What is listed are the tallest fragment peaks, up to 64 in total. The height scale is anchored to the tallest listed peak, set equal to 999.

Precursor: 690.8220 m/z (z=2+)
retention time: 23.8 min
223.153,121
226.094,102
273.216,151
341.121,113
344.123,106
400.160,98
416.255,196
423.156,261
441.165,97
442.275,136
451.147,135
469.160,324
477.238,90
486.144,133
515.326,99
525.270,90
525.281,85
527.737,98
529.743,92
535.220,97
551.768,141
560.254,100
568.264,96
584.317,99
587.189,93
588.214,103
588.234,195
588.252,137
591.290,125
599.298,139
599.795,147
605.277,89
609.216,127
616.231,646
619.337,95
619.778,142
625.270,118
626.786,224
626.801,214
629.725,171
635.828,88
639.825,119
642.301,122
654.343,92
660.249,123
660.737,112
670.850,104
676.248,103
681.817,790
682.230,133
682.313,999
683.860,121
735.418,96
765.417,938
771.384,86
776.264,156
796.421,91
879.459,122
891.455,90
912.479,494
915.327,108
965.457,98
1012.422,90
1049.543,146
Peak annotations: {"DHF internal": 400.160, "y3": 416.255, "a4": 441.165, "b4-18": 451.147, "b4": 469.160, "y4": 515.326, "y8^2": 525.281, "a5": 588.234, "b5": 616.231, "prec-18^2": 681.817, "prec-17^2": 682.313, "y6": 765.417, "y7": 912.479, "y8": 1049.543}
Proposed sequence: ESDHFSYVQLR
Posterior probability: 99%
Theoretical neutral mass: 1379.6470 Da
Precursor mass error: -12.7 ppm
Matched intensity: 47%
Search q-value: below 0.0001
Neutral mass: 1379.629 Da
Termini: one end was not made by the enzyme
Stretches of unproven order: E1-D3, S6-Y7, Q9-R11

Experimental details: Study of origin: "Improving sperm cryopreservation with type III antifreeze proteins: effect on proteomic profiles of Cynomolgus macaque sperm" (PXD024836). Conditions of this sample: organism: Macaca fascicularis; material: sperm. Digestion protease: trypsin. MS instrument: timsTOF Pro.